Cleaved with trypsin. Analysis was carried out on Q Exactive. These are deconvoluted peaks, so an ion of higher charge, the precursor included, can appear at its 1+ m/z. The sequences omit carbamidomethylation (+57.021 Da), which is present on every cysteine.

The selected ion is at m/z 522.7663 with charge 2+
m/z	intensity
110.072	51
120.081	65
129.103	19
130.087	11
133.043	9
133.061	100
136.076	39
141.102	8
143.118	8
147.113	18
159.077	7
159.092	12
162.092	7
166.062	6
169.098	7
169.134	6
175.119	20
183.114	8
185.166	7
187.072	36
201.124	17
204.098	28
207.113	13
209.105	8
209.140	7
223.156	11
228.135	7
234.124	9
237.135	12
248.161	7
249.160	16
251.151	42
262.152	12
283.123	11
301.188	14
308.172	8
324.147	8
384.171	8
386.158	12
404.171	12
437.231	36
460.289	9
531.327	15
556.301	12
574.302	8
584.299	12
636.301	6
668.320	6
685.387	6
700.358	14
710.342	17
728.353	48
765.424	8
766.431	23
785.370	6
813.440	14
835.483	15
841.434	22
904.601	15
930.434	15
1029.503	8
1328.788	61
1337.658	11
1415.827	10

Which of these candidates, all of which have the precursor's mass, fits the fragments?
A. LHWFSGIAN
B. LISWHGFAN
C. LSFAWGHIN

A.

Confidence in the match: secure, 99%
Fragment annotation: 110.072 (immonium H); 120.081 (immonium F); 133.061 (y1+); 159.092 (immonium W); 187.072 (y2-NH3+); 204.098 (y2+); 223.156 (a2+); 251.151 (b2+); 324.147 (internal HW); 437.231 (b3+); 556.301 (a4+); 584.299 (b4+); 700.358 (a6+); 710.342 (b6-H2O+); 728.353 (b6+); 813.440 (a7+); 841.434 (b7+)